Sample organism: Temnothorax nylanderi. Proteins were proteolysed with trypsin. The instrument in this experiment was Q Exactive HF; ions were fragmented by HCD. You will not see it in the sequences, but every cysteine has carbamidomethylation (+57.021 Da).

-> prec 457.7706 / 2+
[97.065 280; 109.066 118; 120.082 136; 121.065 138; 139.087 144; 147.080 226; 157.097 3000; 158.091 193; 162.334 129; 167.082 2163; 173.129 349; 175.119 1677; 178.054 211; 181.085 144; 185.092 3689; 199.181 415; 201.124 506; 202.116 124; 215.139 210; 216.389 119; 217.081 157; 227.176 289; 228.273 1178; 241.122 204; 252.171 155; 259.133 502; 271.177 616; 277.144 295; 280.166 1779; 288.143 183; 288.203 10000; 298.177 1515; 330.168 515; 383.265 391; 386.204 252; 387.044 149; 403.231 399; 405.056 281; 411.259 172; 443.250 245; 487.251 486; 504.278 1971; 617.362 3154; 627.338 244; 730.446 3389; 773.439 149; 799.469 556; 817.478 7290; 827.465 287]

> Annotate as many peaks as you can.
y1+ at 175.119; y2+ at 288.203; y3+ at 403.231; y4+ at 504.278; y5+ at 617.362; y6+ at 730.446; y7+ at 817.478; b2+ at 185.092; b3+ at 298.177; b4+ at 411.259; b6+ at 627.338; y1-NH3+ at 158.091; y2-NH3+ at 271.177; y3-NH3+ at 386.204; y4-NH3+ at 487.251; y7-H2O+ at 799.469; b2-H2O+ at 167.082; b3-H2O+ at 280.166; a2+ at 157.097; a4+ at 383.265; internal-SL-CO at 173.129; internal-LI-CO at 199.181; internal-SL at 201.124; internal-IT at 215.139; internal-TD at 217.081; internal-LI at 227.176; internal-ITD at 330.168; internal-LITD at 443.250

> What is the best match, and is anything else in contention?
PSLITDLR
Certainty: 99%
Other candidates: none

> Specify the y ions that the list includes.
y1, y2, y3, y4, y5, y6 and y7.